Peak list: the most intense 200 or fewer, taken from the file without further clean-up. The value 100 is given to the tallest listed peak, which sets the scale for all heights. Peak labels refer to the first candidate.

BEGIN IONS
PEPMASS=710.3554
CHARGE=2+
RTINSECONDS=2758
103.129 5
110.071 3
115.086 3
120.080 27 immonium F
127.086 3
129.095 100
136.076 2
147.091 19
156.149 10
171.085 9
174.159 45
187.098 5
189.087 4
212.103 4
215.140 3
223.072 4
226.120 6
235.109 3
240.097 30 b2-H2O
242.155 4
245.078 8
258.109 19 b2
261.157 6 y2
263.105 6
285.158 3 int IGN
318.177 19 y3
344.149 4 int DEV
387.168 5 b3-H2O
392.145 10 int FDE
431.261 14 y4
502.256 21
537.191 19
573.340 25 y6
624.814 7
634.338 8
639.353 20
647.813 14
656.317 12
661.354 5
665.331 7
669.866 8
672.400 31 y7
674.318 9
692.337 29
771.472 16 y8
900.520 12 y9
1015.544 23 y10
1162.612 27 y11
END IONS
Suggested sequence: EQFDEVVAAIGNK (almost certain, 99%)
Mods: none
Calculated monoisotopic mass: 1418.7042 Da
Error: -5.6 ppm
Matched intensity: 40%
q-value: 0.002
Taxon: Saccharomyces cerevisiae
Observed mass: 1418.696 Da
Peptide ends: one end was not made by the enzyme

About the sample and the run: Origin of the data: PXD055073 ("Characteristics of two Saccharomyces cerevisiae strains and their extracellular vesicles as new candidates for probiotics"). Organism(s): Saccharomyces cerevisiae. Proteolysis was carried out with trypsin. What were the spectra measured on? Q Exactive.